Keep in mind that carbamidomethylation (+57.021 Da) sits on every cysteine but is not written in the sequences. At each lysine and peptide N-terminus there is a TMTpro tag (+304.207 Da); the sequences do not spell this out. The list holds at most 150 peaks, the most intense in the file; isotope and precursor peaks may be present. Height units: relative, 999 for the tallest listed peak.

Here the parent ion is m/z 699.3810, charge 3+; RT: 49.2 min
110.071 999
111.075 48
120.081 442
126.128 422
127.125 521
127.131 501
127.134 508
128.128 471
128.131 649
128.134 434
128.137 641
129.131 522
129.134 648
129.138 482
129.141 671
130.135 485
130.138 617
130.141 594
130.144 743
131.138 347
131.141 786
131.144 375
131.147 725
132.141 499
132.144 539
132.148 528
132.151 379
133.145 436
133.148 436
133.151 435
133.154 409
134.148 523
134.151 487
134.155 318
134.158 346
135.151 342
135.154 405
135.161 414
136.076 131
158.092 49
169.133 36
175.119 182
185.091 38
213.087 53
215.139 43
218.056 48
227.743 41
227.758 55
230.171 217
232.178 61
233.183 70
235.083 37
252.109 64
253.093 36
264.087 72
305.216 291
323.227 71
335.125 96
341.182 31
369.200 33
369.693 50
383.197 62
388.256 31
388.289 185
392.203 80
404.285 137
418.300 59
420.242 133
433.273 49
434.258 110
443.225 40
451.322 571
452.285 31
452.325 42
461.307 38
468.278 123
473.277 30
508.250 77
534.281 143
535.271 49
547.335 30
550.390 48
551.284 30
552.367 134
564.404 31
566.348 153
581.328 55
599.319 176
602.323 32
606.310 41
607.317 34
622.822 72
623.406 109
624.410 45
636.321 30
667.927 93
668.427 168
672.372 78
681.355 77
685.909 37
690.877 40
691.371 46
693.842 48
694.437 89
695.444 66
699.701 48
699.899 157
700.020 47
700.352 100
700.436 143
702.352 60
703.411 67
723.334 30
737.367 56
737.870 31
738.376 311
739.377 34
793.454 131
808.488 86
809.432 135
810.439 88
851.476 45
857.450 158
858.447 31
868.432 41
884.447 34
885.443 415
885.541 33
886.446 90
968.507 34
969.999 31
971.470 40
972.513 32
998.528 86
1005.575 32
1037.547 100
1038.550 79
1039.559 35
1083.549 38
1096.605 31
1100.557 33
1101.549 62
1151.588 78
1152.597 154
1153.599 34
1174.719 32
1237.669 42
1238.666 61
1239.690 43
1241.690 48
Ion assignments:
ion	m/z
y1	451.322
y2	552.367
y3	623.406
y4	694.437
y5	808.488
y6^2	473.277
b1	434.258
b2	581.328
b4	809.432
b6	1037.547
b7	1151.588
b10^2	737.367
b8-NH3^2	636.321
imm H	110.071
imm F	120.081
cleaved tag	305.216
tag reporter	126.128
tag reporter	127.125
tag reporter	127.131
tag reporter	127.134
tag reporter	128.128
tag reporter	128.131
tag reporter	128.134
tag reporter	128.137
tag reporter	129.131
tag reporter	129.134
tag reporter	129.138
tag reporter	129.141
tag reporter	130.135
tag reporter	130.138
tag reporter	130.141
tag reporter	130.144
tag reporter	131.138
tag reporter	131.141
tag reporter	131.144
tag reporter	131.147
tag reporter	132.141
tag reporter	132.144
tag reporter	132.148
tag reporter	132.151
tag reporter	133.145
tag reporter	133.148
tag reporter	133.151
tag reporter	133.154
tag reporter	134.148
tag reporter	134.151
tag reporter	134.155
tag reporter	134.158
tag reporter	135.151
tag reporter	135.154
tag reporter	135.161
imm H M+1	111.075
y1 M+1	452.325
y3 M+1	624.410
y4 M+1	695.444
b10^2 M+1	737.870
b4 M+1	810.439
b6 M+1	1038.550
b6 M+2	1039.559
Candidate peptides:
  EFLDLDNHNAATK	0.99
Modifications: only the fixed ones | Monoisotopic mass: 2095.1195 Da | Precursor error: +0.8 ppm | Bond coverage: 10 of 12 | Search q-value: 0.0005 | Protein: Chromatin remodeling regulator CECR2 (CECR2, Q9BXF3) | Residues: 1315-1327 | Precursor neutral mass: 2095.121 Da | Residues whose order the peaks leave open: L3-D4, L5-D6

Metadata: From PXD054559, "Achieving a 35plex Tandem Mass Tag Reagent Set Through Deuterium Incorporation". Derived from Homo sapiens. Sample details: material: cells. Digestion: trypsin. Frag. method: HCD.